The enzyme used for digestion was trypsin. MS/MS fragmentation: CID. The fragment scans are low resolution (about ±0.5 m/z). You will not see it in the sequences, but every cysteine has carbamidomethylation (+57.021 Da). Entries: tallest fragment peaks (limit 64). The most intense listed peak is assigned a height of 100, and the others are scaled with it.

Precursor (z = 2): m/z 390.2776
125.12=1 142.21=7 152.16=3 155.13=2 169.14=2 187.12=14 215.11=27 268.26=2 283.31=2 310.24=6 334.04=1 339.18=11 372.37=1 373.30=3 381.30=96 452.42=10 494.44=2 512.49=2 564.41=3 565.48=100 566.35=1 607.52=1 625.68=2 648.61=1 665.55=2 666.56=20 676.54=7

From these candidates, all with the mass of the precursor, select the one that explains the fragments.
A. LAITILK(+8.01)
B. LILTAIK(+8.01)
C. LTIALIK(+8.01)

C, sequence LTIALIK(+8.01).

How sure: 0.99
Assigned peaks:
155.13	y1
187.12	a2
215.11	b2
268.26	y2
310.24	b3-H2O
452.42	y4
494.44	b5-H2O
512.49	b5
565.48	y5
566.35	y5 M+1
607.52	b6-H2O
625.68	b6
666.56	y6